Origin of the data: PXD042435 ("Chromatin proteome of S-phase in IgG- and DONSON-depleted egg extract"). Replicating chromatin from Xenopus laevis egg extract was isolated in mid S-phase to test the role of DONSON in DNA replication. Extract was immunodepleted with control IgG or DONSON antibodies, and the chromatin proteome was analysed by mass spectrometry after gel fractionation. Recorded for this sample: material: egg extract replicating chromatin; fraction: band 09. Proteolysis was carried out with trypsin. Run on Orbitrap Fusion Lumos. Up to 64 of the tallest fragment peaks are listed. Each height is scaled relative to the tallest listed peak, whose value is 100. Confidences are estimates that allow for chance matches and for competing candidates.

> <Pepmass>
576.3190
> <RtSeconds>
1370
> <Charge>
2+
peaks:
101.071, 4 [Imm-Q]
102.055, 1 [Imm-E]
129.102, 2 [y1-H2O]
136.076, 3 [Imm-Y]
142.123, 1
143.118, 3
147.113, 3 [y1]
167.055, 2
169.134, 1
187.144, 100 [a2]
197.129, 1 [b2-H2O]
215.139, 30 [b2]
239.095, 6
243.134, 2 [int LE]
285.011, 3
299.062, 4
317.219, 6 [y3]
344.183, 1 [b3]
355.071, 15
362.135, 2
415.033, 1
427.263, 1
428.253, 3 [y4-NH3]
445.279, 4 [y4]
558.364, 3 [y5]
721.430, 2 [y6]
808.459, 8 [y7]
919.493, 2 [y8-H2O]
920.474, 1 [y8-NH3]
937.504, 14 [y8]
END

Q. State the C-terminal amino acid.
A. Lysine, i.e. K.

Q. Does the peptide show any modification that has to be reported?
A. No, none.

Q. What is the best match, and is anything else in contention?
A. TLESYIQGLK 99%